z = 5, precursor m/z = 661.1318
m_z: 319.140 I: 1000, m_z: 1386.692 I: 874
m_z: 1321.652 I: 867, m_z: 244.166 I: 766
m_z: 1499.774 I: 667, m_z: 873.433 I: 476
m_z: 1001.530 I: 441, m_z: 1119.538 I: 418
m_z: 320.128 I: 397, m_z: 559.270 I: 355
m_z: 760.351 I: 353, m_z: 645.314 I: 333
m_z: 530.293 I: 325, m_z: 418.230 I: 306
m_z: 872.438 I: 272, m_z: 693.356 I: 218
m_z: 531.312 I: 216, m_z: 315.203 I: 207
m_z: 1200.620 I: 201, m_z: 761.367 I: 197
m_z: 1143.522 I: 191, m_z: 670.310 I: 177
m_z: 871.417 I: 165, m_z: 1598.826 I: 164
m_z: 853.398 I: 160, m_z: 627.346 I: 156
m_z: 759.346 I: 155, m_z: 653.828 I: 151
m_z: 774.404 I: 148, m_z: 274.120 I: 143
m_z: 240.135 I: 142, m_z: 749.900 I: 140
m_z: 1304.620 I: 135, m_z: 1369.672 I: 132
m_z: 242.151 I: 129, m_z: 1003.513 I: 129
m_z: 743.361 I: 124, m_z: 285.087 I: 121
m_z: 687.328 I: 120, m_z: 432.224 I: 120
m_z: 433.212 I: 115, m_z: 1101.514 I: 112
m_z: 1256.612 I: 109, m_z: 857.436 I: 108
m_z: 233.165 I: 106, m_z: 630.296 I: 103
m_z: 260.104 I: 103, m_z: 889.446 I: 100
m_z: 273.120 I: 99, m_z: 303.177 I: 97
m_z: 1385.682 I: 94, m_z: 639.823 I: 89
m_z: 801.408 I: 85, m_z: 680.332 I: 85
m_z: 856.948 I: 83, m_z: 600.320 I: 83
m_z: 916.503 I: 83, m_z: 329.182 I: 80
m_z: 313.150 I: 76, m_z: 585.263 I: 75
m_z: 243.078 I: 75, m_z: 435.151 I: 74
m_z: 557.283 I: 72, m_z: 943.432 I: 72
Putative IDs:
* NGFIQSLKDDPSQSANVLGEAQKLN[+0.9840]DSQAPK at M+1: 0.40
* N[+0.9840]GFIQSLKDDPSQSANVLGEAQKLN[+0.9840]DSQAPK: 0.35
* NGFIQ[+0.9840]SLKDDPSQSANVLGEAQKLN[+0.9840]DSQAPK: 0.10
Protein: Immunoglobulin G-binding protein A (spa, P38507); Organism: Staphylococcus aureus
Matched peaks, assuming the first:
m_z: 319.140 I: 1000 id: b3, m_z: 1386.692 I: 874 id: y13
m_z: 1321.652 I: 867 id: ?, m_z: 244.166 I: 766 id: y2
m_z: 1499.774 I: 667 id: y14, m_z: 873.433 I: 476 id: y8
m_z: 1001.530 I: 441 id: y9, m_z: 1119.538 I: 418 id: ?
m_z: 320.128 I: 397 id: ?, m_z: 559.270 I: 355 id: ?
m_z: 760.351 I: 353 id: y7, m_z: 645.314 I: 333 id: y6
m_z: 530.293 I: 325 id: y5, m_z: 418.230 I: 306 id: ?
m_z: 872.438 I: 272 id: ?, m_z: 693.356 I: 218 id: ?
m_z: 531.312 I: 216 id: ?, m_z: 315.203 I: 207 id: y3
m_z: 1200.620 I: 201 id: y11, m_z: 761.367 I: 197 id: ?
m_z: 1143.522 I: 191 id: ?, m_z: 670.310 I: 177 id: ?
m_z: 871.417 I: 165 id: ?, m_z: 1598.826 I: 164 id: y15
m_z: 853.398 I: 160 id: ?, m_z: 627.346 I: 156 id: ?
m_z: 759.346 I: 155 id: ?, m_z: 653.828 I: 151 id: ?
m_z: 774.404 I: 148 id: ?, m_z: 274.120 I: 143 id: ?
m_z: 240.135 I: 142 id: ?, m_z: 749.900 I: 140 id: ?
m_z: 1304.620 I: 135 id: ?, m_z: 1369.672 I: 132 id: y13-NH3
m_z: 242.151 I: 129 id: int(IQ), m_z: 1003.513 I: 129 id: b9
m_z: 743.361 I: 124 id: b7-NH3, m_z: 285.087 I: 121 id: ?
m_z: 687.328 I: 120 id: ?, m_z: 432.224 I: 120 id: b4
m_z: 433.212 I: 115 id: ?, m_z: 1101.514 I: 112 id: b10-NH3
m_z: 1256.612 I: 109 id: ?, m_z: 857.436 I: 108 id: ?
m_z: 233.165 I: 106 id: ?, m_z: 630.296 I: 103 id: b6-NH3
m_z: 260.104 I: 103 id: ?, m_z: 889.446 I: 100 id: ?
m_z: 273.120 I: 99 id: int(SAN), m_z: 303.177 I: 97 id: ?
m_z: 1385.682 I: 94 id: ?, m_z: 639.823 I: 89 id: ?
m_z: 801.408 I: 85 id: ?, m_z: 680.332 I: 85 id: ?
m_z: 856.948 I: 83 id: y16++, m_z: 600.320 I: 83 id: ?
m_z: 916.503 I: 83 id: ?, m_z: 329.182 I: 80 id: int(IQS)
m_z: 313.150 I: 76 id: int(PSQ), m_z: 585.263 I: 75 id: int(PSQSAN)
m_z: 243.078 I: 75 id: ?, m_z: 435.151 I: 74 id: ?
m_z: 557.283 I: 72 id: ?, m_z: 943.432 I: 72 id: ?

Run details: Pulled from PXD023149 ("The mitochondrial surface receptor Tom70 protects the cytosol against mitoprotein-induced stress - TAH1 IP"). The biological source of the sample is Saccharomyces cerevisiae. Conditions of this sample: material: cell lysate; extract: GFP-Trap immunoprecipitate. The protease here was trypsin. Instrument: Q Exactive HF. Fragments with a clear isotope pattern were recalculated as singly charged ions.